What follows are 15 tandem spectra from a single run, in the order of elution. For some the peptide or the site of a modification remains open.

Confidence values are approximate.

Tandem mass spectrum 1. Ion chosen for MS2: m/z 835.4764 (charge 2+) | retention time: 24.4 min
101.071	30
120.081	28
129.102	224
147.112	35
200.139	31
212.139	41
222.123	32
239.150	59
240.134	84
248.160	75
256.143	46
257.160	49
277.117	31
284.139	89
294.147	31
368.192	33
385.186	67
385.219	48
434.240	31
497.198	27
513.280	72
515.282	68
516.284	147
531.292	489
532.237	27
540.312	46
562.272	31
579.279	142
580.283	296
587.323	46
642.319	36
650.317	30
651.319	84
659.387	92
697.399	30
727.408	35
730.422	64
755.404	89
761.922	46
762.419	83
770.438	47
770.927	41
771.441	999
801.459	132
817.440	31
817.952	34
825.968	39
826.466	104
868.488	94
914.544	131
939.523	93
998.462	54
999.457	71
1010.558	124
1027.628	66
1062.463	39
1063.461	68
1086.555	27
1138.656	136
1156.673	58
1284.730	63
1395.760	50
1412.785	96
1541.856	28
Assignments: {"147.11": "y_1", "248.16": "y_2", "434.24": "y_3", "531.29": "y_4", "659.39": "y_5", "730.42": "y_6", "801.46": "y_7", "914.54": "y_8", "1027.63": "y_9", "1156.67": "y_10", "1284.73": "y_11", "1412.79": "y_12", "770.93": "y_13 2+", "257.16": "b_2", "385.22": "b_3", "513.28": "b_4", "642.32": "b_5", "755.40": "b_6", "868.49": "b_7", "939.52": "b_8", "1010.56": "b_9", "1138.66": "b_10", "761.92": "b_13 2+", "129.10": "y_1-H2O", "1395.76": "y_12-NH3", "762.42": "y_13-NH3 2+", "239.15": "b_2-H2O", "240.13": "b_2-NH3", "368.19": "b_3-NH3", "727.41": "a_6", "825.97": "precursor-H2O 2+", "826.47": "precursor-NH3 2+", "200.14": "AK internal", "256.14": "PW-CO internal", "284.14": "PW internal", "385.19": "PWT internal", "101.07": "imm(Q)"}
Likeliest peptide: KQQQEILAAKPWTK picked at isotope +1 (99%)
Matched intensity: 55%; Precursor neutral mass: 1668.938 Da (M+1 peak)

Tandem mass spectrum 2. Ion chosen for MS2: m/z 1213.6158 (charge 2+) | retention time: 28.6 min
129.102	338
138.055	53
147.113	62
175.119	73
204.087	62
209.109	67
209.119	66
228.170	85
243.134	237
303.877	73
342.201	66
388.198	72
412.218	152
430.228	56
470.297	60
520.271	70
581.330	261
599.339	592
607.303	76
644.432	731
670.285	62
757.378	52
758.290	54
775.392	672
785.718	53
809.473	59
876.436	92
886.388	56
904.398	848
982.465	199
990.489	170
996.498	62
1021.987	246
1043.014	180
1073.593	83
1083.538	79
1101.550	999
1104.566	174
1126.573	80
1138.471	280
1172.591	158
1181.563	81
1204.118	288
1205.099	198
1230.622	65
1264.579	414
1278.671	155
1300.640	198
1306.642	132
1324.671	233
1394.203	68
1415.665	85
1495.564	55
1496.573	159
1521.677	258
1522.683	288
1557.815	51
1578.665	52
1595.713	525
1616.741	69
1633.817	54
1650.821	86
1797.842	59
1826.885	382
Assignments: {"147.11": "y_1", "520.27": "y_6", "607.30": "y_7", "775.39": "y_9", "876.44": "y_10", "1101.55": "y_13", "1172.59": "y_14", "1300.64": "y_16", "1415.67": "y_17", "1616.74": "y_19", "1826.89": "y_21", "243.13": "b_2", "342.20": "b_3", "470.30": "b_4", "599.34": "b_5", "809.47": "b_7", "1324.67": "b_13", "1650.82": "b_17", "129.10": "y_1-H2O", "757.38": "y_9-H2O", "1083.54": "y_13-H2O", "581.33": "b_5-H2O", "1633.82": "b_17-NH3", "1204.12": "precursor-H2O 2+", "228.17": "VK internal", "412.22": "PLSN internal"}
Likeliest peptide: ELVKEPLSNDGAAPGATPASGSAASK picked at isotope +1 (99%)
Matched intensity: 46%; Precursor neutral mass: 2425.217 Da (M+1 peak)

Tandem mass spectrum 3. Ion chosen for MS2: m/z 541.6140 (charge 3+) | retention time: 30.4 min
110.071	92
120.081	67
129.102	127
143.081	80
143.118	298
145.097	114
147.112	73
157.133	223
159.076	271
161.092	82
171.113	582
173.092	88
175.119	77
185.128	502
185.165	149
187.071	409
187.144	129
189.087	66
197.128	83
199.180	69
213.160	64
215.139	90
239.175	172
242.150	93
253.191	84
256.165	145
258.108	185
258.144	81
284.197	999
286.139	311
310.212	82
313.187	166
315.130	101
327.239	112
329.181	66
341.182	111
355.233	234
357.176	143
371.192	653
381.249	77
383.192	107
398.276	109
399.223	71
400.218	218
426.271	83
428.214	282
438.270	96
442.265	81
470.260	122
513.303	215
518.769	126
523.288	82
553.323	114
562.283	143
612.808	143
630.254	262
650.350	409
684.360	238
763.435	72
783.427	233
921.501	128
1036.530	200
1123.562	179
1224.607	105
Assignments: {"147.11": "y_1", "438.27": "y_3", "650.35": "y_5", "763.44": "y_6", "921.50": "y_8", "1036.53": "y_9", "518.77": "y_9 2+", "1123.56": "y_10", "562.28": "y_10 2+", "1224.61": "y_11", "612.81": "y_11 2+", "187.07": "b_2", "286.14": "b_3", "399.22": "b_4", "129.10": "y_1-H2O", "159.08": "a_2", "258.14": "a_3", "284.20": "AVI internal", "341.18": "PDK internal"}
Likeliest peptide: DAVITSN(+0.98)GTLPDKYK (99%)
Matched intensity: 36%; Precursor neutral mass: 1621.820 Da

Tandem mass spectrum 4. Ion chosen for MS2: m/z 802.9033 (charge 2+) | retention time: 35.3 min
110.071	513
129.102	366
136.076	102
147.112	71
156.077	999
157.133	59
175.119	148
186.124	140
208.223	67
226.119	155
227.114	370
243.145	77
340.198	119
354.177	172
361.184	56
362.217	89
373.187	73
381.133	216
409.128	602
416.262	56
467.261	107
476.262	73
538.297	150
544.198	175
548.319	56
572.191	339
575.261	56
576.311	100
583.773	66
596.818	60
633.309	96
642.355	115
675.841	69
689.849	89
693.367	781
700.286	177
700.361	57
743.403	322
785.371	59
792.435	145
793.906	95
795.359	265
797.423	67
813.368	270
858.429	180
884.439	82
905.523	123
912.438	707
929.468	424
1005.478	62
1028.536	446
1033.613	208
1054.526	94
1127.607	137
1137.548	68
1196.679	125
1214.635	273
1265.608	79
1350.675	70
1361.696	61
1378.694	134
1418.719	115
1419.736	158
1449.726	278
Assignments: {"156.08": "y_1", "227.11": "y_2", "340.20": "y_3", "693.37": "y_6", "792.44": "y_7", "905.52": "y_8", "1033.61": "y_9", "1196.68": "y_10", "409.13": "b_4", "572.19": "b_5", "700.29": "b_6", "813.37": "b_7", "912.44": "b_8", "1137.55": "b_10", "1265.61": "b_11", "633.31": "b_11 2+", "1378.69": "b_12", "689.85": "b_12 2+", "1449.73": "b_13", "795.36": "b_7-H2O", "381.13": "a_4", "544.20": "a_5", "785.37": "a_7", "884.44": "a_8", "226.12": "PQ internal", "354.18": "PQQ internal", "467.26": "PQQL internal", "538.30": "PQQLA internal", "110.07": "imm(H)", "136.08": "imm(Y)"}
Likeliest peptide: C(+39.99)GAHYKLVPQQLAH (70%); alternatively other (30%)
Precursor neutral mass: 1603.792 Da

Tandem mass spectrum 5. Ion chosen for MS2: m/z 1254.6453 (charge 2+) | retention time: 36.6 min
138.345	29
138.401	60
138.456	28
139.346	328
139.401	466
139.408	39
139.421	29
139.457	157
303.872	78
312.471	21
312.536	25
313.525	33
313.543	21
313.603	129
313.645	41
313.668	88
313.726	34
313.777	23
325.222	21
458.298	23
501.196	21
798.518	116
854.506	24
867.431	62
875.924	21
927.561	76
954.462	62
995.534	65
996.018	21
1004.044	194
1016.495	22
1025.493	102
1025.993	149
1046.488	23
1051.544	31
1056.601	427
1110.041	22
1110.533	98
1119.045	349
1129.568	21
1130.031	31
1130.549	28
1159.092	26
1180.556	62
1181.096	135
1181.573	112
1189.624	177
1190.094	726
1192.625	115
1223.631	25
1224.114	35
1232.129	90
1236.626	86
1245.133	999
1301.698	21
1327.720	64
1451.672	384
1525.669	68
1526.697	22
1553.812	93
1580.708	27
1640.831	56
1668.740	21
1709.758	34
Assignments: {"458.30": "y_4", "798.52": "y_7", "927.56": "y_8", "1056.60": "y_9", "1327.72": "y_12", "1553.81": "y_14", "1640.83": "y_15", "1004.04": "y_18 2+", "1189.62": "y_21 2+", "501.20": "b_4", "867.43": "b_7", "954.46": "b_8", "1180.56": "b_10", "1451.67": "b_13", "1580.71": "b_14", "1709.76": "b_15", "1025.49": "b_18 2+", "995.53": "y_18-NH3 2+", "1016.50": "b_18-H2O 2+", "1245.13": "precursor-H2O 2+", "1025.99": "b_18 2+ isotope"}
Likeliest peptide: ENQEPLRSPEVGDEEALRPLTK picked at isotope +1 (99%)
Matched intensity: 46%; Precursor neutral mass: 2507.276 Da (M+1 peak)

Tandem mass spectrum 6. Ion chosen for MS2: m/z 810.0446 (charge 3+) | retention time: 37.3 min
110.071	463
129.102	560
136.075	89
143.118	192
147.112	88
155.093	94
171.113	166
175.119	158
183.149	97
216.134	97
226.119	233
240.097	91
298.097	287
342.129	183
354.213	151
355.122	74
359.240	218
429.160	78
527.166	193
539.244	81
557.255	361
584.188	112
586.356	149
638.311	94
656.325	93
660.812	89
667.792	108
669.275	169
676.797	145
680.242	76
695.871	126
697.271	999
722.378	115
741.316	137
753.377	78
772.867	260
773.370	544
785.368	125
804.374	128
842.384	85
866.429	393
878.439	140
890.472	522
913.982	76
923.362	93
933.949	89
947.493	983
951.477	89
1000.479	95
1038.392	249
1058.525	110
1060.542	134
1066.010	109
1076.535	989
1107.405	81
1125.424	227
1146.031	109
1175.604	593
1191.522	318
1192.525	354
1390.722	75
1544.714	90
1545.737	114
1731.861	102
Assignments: {"175.12": "y_1", "359.24": "y_3", "722.38": "y_6", "890.47": "y_8", "947.49": "y_9", "1076.54": "y_10", "1175.60": "y_11", "1390.72": "y_13", "695.87": "y_13 2+", "753.38": "y_14 2+", "1731.86": "y_16", "866.43": "y_16 2+", "951.48": "y_18 2+", "1066.01": "y_20 2+", "1146.03": "y_21 2+", "298.10": "b_2", "527.17": "b_4", "584.19": "b_5", "697.27": "b_6", "923.36": "b_8", "1038.39": "b_9", "1125.42": "b_10", "676.80": "b_12 2+", "741.32": "b_13 2+", "1058.53": "y_10-H2O", "1000.48": "y_19-NH3 2+", "680.24": "b_6-NH3", "1107.41": "b_10-H2O", "667.79": "b_12-H2O 2+", "669.28": "a_6", "804.37": "precursor-NH3 3+", "143.12": "GI-CO internal", "171.11": "GI internal", "216.13": "SK internal", "226.12": "GPA internal", "342.13": "PED internal", "429.16": "PEDS internal", "557.26": "PEDSK internal", "656.33": "PEDSKV internal", "110.07": "imm(H)"}
Likeliest peptide: HC(+57.02)NN(+0.98)GIPEDSKVEGPAFTDAIR (90%); alternatively HC(+57.02)N(+0.98)NGIPEDSKVEGPAFTDAIR (10%)
Matched intensity: 71%; Precursor neutral mass: 2427.112 Da

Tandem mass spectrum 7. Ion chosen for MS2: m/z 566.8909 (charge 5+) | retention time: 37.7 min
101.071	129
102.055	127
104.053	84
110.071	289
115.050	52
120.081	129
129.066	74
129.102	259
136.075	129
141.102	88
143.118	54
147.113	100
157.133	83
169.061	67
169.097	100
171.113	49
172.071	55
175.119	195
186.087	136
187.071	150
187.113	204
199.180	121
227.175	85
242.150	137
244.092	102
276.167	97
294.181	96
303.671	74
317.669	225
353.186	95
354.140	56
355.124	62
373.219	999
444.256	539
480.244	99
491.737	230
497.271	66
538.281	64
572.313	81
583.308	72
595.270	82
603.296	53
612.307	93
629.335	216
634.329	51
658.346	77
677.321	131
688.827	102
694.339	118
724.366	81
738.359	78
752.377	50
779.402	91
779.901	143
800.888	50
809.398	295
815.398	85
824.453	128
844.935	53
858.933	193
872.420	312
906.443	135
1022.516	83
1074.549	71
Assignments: {"175.12": "y_1", "276.17": "y_2", "373.22": "y_3", "187.11": "y_3 2+", "444.26": "y_4", "572.31": "y_5", "629.34": "y_6", "815.40": "y_8", "872.42": "y_9", "129.07": "b_2", "242.15": "b_3", "824.45": "b_8", "658.35": "b_12 2+", "752.38": "b_14 2+", "809.40": "b_15 2+", "858.93": "b_16 2+", "612.31": "y_6-NH3", "491.74": "y_10-H2O 2+", "800.89": "b_15-NH3 2+", "101.07": "a_2", "115.05": "GG internal", "141.10": "AP-CO internal", "143.12": "GI-CO internal", "169.06": "GE-H2O internal", "169.10": "AP internal", "171.11": "GI internal", "172.07": "GN internal", "186.09": "QG internal", "187.07": "GE internal", "244.09": "GGE internal", "583.31": "PKEEV internal", "102.06": "imm(E)", "104.05": "imm(M)", "136.08": "imm(Y)"}
Likeliest peptide: AGIPKEEVKEAYMGNVLQGGEGQAPTR picked at isotope +1 (99%)
Matched intensity: 63%; Precursor neutral mass: 2829.418 Da (M+1 peak)

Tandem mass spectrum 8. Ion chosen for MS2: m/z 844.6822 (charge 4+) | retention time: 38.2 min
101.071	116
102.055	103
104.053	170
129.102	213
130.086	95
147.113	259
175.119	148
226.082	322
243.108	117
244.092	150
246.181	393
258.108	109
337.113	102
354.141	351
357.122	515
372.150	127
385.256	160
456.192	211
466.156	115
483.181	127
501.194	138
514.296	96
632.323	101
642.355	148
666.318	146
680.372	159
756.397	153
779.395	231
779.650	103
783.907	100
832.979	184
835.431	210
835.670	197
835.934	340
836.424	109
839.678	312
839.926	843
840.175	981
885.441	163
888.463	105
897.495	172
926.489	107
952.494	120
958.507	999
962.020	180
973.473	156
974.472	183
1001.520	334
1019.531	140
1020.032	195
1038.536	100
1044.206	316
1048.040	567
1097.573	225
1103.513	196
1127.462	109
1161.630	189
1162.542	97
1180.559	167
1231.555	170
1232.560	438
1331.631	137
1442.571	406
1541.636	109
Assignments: {"175.12": "y_1", "385.26": "y_3", "514.30": "y_4", "642.36": "y_5", "756.40": "y_6", "885.44": "y_7", "832.98": "y_14 2+", "897.50": "y_15 2+", "962.02": "y_16 2+", "1019.53": "y_17 2+", "1048.04": "y_18 2+", "1097.57": "y_19 2+", "836.42": "y_22 3+", "888.46": "y_23 3+", "958.51": "y_25 3+", "1001.52": "y_26 3+", "1044.21": "y_27 3+", "244.09": "b_2", "372.15": "b_3", "501.19": "b_4", "1180.56": "b_10", "226.08": "b_2-H2O", "354.14": "b_3-H2O", "483.18": "b_4-H2O", "1162.54": "b_10-H2O", "102.06": "a_1", "839.68": "precursor-H2O 4+", "839.93": "precursor-NH3 4+", "243.11": "NQ internal", "258.11": "QE internal", "680.37": "PLRSPE internal", "101.07": "imm(Q)", "840.18": "precursor-NH3 4+ isotope", "1020.03": "y_17 2+ isotope"}
Likeliest peptide: ENQEPLRSPEVGDEEALRPLTKENQEPLR picked at isotope +2 (99%)
Matched intensity: 59%; Precursor neutral mass: 3374.700 Da (M+2 peak)

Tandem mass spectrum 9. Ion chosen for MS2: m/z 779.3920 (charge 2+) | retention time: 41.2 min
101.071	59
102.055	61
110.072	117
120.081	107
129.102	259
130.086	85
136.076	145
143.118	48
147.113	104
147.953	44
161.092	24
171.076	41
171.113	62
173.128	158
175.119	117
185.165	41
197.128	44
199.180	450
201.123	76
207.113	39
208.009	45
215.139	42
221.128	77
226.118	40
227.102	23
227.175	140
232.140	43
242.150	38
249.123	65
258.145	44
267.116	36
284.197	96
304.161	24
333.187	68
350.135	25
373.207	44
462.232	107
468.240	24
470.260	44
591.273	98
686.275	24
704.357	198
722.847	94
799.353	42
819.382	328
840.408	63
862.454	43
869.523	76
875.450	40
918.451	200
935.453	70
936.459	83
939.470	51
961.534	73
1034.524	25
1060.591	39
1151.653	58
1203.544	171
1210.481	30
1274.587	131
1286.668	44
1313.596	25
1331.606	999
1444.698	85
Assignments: {"175.12": "y_1", "232.14": "y_2", "333.19": "y_3", "462.23": "y_4", "591.27": "y_5", "704.36": "y_6", "819.38": "y_7", "918.45": "y_8", "1203.54": "y_11", "1274.59": "y_12", "1331.61": "y_13", "1444.70": "y_14", "722.85": "y_14 2+", "227.18": "b_2", "284.20": "b_3", "470.26": "b_5", "1313.60": "y_13-H2O", "199.18": "a_2", "143.12": "LG-CO internal", "171.08": "T(-18.01)S internal", "171.11": "LG internal", "242.15": "LGA internal", "102.06": "imm(E)"}
Likeliest peptide: ILGADT(-18.01)SVDLEETGR (60%); alternatively ILGADTS(-18.01)VDLEETGR (20%); alternatively ILGAD(-18.01)TSVDLEETGR (5%)
Precursor neutral mass: 1556.769 Da

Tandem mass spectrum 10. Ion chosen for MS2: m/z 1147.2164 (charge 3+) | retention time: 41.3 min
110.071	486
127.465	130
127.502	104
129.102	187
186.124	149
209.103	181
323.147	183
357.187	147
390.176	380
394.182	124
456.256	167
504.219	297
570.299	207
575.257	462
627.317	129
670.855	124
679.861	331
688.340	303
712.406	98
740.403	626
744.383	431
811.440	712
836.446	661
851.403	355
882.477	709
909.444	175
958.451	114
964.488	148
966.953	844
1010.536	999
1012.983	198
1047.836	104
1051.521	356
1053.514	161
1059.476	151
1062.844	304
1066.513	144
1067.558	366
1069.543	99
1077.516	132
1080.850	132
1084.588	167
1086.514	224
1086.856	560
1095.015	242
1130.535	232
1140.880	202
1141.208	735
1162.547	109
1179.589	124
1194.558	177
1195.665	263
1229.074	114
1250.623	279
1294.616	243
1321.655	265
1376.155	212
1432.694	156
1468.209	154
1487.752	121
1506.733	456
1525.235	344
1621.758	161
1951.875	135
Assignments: {"390.18": "y_3", "504.22": "y_4", "575.26": "y_5", "688.34": "y_6", "851.40": "y_7", "964.49": "y_8", "1051.52": "y_9", "1250.62": "y_11", "1321.66": "y_12", "1506.73": "y_15", "1621.76": "y_16", "1951.88": "y_20", "357.19": "b_3", "456.26": "b_4", "570.30": "b_5", "627.32": "b_6", "740.40": "b_7", "811.44": "b_8", "882.48": "b_9", "1010.54": "b_10", "1067.56": "b_11", "679.86": "b_13 2+", "1487.75": "b_14", "744.38": "b_14 2+", "909.44": "b_18 2+", "966.95": "b_19 2+", "1095.02": "b_23 2+", "1130.54": "b_24 2+", "1194.56": "b_25 2+", "1294.62": "b_27 2+", "1376.16": "b_28 2+", "1432.69": "b_29 2+", "1468.21": "b_30 2+", "1525.24": "b_31 2+", "1162.55": "y_10-NH3", "670.86": "b_13-H2O 2+", "1229.07": "b_26-H2O 2+", "712.41": "a_7", "1140.88": "precursor-H2O 3+", "1141.21": "precursor-NH3 3+", "186.12": "GK internal", "209.10": "HA internal", "323.15": "ANH internal", "394.18": "ANHA internal", "110.07": "imm(H)"}
Likeliest peptide: RAEVNGLAAQGKYEGSGEDGGAAAQSLYIANHAY picked at isotope +1 (99%)
Matched intensity: 78%; Precursor neutral mass: 3438.627 Da (M+1 peak)

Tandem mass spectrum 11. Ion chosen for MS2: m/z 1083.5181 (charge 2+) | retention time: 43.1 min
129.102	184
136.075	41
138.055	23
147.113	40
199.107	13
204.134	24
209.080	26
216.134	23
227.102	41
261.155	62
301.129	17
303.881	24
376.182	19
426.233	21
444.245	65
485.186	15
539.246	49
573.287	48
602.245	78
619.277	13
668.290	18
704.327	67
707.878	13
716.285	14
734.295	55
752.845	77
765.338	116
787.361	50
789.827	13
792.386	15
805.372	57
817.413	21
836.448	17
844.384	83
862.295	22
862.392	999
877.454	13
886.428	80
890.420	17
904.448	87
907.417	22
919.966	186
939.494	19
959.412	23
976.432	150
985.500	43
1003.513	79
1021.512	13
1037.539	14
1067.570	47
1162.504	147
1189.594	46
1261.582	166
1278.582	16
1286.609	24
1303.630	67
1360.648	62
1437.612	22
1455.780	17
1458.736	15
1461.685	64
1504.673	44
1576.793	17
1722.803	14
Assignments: {"147.11": "y_1", "204.13": "y_2", "261.16": "y_3", "376.18": "y_4", "539.25": "y_5", "668.29": "y_6", "765.34": "y_7", "862.39": "y_8", "976.43": "y_9", "1162.50": "y_10", "1261.58": "y_11", "1360.65": "y_12", "1461.69": "y_13", "444.25": "b_4", "573.29": "b_5", "704.33": "b_6", "805.37": "b_7", "904.45": "b_8", "1003.51": "b_9", "1189.59": "b_10", "1303.63": "b_11", "129.10": "y_1-H2O", "844.38": "y_8-H2O", "959.41": "y_9-NH3", "426.23": "b_4-H2O", "787.36": "b_7-H2O", "886.43": "b_8-H2O", "985.50": "b_9-H2O", "1286.61": "b_11-NH3", "199.11": "PE-CO internal", "216.13": "SK internal", "227.10": "PE internal", "301.13": "WN internal", "602.25": "PPEYD internal", "136.08": "imm(Y)"}
Likeliest peptide: VSKEEMTVVWNPPEYDGGK picked at isotope +1 (99%)
Matched intensity: 79%; Precursor neutral mass: 2165.022 Da (M+1 peak)

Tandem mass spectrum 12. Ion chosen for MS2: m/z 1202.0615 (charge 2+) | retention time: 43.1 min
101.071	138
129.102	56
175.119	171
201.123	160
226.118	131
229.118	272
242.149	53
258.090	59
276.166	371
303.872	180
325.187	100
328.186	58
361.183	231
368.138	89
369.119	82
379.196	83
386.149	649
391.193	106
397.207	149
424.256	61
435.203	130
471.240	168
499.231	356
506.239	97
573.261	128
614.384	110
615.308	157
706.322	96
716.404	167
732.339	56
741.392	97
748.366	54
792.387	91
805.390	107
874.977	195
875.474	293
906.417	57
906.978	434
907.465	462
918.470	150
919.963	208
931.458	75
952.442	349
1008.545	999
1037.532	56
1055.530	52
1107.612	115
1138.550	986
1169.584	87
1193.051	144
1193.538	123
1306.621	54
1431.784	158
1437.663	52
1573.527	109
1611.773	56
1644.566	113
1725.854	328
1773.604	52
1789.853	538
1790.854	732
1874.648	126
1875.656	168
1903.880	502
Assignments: {"435.20": "y_3", "506.24": "y_4", "748.37": "y_6", "918.47": "y_8", "1055.53": "y_9", "1903.88": "y_18", "952.44": "y_18 2+", "258.09": "b_2", "386.15": "b_3", "499.23": "b_4", "129.10": "y_1-H2O", "368.14": "b_3-H2O", "369.12": "b_3-NH3", "471.24": "a_4", "1193.05": "precursor-NH3 2+", "325.19": "LPGG internal", "101.07": "imm(Q)"}
Likeliest peptide: C(+57.02)PQLPGGGAQMYSHGIELAC(+57.02)QK picked at isotope +1 (90%)
Matched intensity: 25%; Precursor neutral mass: 2402.108 Da (M+1 peak)

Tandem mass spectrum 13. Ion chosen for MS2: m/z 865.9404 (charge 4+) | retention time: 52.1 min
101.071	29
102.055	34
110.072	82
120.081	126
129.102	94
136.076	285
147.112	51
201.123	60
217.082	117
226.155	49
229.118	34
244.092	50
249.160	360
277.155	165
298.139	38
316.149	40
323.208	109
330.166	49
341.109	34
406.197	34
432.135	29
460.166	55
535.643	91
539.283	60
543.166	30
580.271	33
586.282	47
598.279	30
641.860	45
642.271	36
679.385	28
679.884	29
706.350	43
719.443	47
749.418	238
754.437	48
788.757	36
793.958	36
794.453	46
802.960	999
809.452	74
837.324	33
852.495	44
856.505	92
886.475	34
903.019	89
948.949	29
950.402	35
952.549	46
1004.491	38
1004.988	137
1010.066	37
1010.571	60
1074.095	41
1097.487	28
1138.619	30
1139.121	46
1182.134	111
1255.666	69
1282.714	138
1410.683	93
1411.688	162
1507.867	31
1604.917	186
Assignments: {"147.11": "y_1", "539.28": "y_4", "749.42": "y_6", "886.48": "y_7", "1282.71": "y_11", "641.86": "y_11 2+", "1507.87": "y_13", "754.44": "y_13 2+", "1604.92": "y_14", "802.96": "y_14 2+", "535.64": "y_14 3+", "852.50": "y_15 2+", "903.02": "y_16 2+", "952.55": "y_17 2+", "1010.07": "y_18 2+", "1074.10": "y_19 2+", "1138.62": "y_20 2+", "1182.13": "y_21 2+", "1255.67": "y_22 2+", "277.16": "b_2", "406.20": "b_3", "837.32": "b_7", "950.40": "b_8", "1097.49": "b_9", "129.10": "y_1-H2O", "793.96": "y_14-H2O 2+", "794.45": "y_14-NH3 2+", "249.16": "a_2", "201.12": "VT internal", "217.08": "SE internal", "226.16": "PK internal", "229.12": "DL internal", "244.09": "QD internal", "298.14": "SDL-H2O internal", "316.15": "SDL internal", "323.21": "PPK internal", "432.14": "DNSD internal", "460.17": "SEQD internal", "101.07": "imm(Q)", "102.06": "imm(E)", "110.07": "imm(H)", "120.08": "imm(F)", "136.08": "imm(Y)", "1010.57": "y_18 2+ isotope", "1139.12": "y_20 2+ isotope"}
Likeliest peptide: YLEDNSDLFSEQDVTVPPKPVSLHPLYQTK picked at isotope +1 (99%)
Matched intensity: 81%; Precursor neutral mass: 3459.732 Da (M+1 peak)

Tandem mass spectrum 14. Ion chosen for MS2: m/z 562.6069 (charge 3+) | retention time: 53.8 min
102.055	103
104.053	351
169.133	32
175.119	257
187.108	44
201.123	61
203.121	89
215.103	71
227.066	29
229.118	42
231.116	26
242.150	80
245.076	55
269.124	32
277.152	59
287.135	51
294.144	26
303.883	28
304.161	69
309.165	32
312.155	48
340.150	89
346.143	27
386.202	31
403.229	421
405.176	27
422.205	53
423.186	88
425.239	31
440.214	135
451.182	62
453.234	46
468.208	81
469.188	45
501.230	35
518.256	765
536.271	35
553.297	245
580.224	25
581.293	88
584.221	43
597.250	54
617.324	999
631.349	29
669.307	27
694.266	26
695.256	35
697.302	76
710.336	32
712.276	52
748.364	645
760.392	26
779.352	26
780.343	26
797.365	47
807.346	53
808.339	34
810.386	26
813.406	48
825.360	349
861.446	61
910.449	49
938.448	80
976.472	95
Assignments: {"175.12": "y_1", "304.16": "y_2", "403.23": "y_3", "518.26": "y_4", "617.32": "y_5", "309.17": "y_5 2+", "748.36": "y_6", "861.45": "y_7", "976.47": "y_8", "242.15": "b_2", "468.21": "b_4", "581.29": "b_5", "710.34": "b_6", "825.36": "b_7", "938.45": "b_8", "287.14": "y_2-NH3", "386.20": "y_3-NH3", "501.23": "y_4-NH3", "451.18": "b_4-NH3", "807.35": "b_7-H2O", "808.34": "b_7-NH3", "440.21": "a_4", "553.30": "a_5", "797.37": "a_7", "910.45": "a_8", "187.11": "VD-CO internal", "201.12": "DL-CO internal", "203.12": "MV-CO internal", "215.10": "VD internal", "227.07": "N(-17.03)E internal", "229.12": "DL internal", "231.12": "MV internal", "245.08": "ED internal", "340.15": "N(-17.03)EI internal", "346.14": "MVD internal", "102.06": "imm(E)", "104.05": "imm(M)"}
Likeliest peptide: LQN(-17.03)EIEDLMVDVER (70%); alternatively other (30%)
Precursor neutral mass: 1684.799 Da

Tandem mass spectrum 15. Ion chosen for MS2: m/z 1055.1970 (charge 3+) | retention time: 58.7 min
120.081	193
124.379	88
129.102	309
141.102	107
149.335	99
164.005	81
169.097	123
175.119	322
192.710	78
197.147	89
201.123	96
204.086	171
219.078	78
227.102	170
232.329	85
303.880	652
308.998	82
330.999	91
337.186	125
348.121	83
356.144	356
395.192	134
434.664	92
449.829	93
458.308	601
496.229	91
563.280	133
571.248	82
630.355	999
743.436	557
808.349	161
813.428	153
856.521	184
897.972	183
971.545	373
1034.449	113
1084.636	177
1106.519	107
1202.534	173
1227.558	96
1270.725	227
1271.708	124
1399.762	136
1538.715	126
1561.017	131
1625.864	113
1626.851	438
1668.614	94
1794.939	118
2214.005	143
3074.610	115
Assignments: {"175.12": "y_1", "458.31": "y_4", "630.36": "y_6", "743.44": "y_7", "856.52": "y_8", "971.55": "y_9", "1084.64": "y_10", "1270.73": "y_11", "1399.76": "y_12", "1625.86": "y_14", "813.43": "y_14 2+", "808.35": "b_7", "1034.45": "b_9", "1202.53": "b_11", "1538.72": "b_15", "141.10": "PA-CO internal", "169.10": "PA internal", "219.08": "AM(+15.99) internal", "227.10": "EP internal", "337.19": "PAPA internal", "348.12": "AM(+15.99)E internal", "356.14": "EPE internal", "395.19": "PEPA internal", "563.28": "PEPAPA internal", "120.08": "imm(F)"}
Likeliest peptide: EFLAAM(+15.99)EPEPAPAPAPEEWLDILGN(+0.98)GLLR (90%)
Matched intensity: 61%; Precursor neutral mass: 3162.569 Da

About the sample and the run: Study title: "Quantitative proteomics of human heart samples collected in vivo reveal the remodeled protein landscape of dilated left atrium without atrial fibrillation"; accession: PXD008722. Taxon: Homo sapiens. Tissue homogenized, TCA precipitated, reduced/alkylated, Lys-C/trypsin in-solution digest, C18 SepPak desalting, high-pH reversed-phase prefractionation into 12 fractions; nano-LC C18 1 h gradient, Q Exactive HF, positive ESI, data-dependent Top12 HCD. Sample details: material: right atrium biopsy; clinical group: mitral valve regurgitation; fraction: 10. The proteins underwent trypsin digestion. Fragmentation | HCD.